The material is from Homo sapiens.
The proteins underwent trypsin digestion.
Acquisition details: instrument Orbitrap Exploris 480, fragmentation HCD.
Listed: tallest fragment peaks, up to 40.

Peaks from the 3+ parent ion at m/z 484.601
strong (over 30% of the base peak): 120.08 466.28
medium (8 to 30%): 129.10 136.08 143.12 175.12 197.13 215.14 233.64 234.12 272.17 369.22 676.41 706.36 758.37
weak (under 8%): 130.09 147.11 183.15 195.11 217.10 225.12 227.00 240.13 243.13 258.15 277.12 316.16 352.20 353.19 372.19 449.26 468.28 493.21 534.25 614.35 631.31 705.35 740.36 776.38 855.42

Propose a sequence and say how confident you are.
ELFEKEPLPPPR - 99%

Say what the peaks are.
120.08 [imm(F)] | 175.12 [y1+] | 195.11 [internal-PP] | 215.14 [a2+] | 225.12 [b2-H2O+] | 233.64 [y4++] | 240.13 [internal-EK-H2O] | 243.13 [b2+] | 258.15 [internal-EK] | 272.17 [y2+] | 277.12 [internal-FE] | 352.20 [y3-NH3+] | 369.22 [y3+] | 372.19 [b3-H2O+] | 466.28 [y4+] | 468.28 [internal-KEPL] | 534.25 [internal-FEKE] | 676.41 [y6+] | 758.37 [b6-H2O+] | 776.38 [b6+] | 855.42 [b7-H2O+]

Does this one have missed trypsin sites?
Yes; the enzyme missed 1, after K5.

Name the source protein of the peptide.
Pre-mRNA-splicing factor ISY1 homolog (ISY1, Q9ULR0), residues 134 to 145.

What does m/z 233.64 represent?
m/z: 233.64 | Ion: y4++ | Description: the last 4 residues (PPPR), charge 2+

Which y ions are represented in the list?
y1, y2, y3, y4 and y6.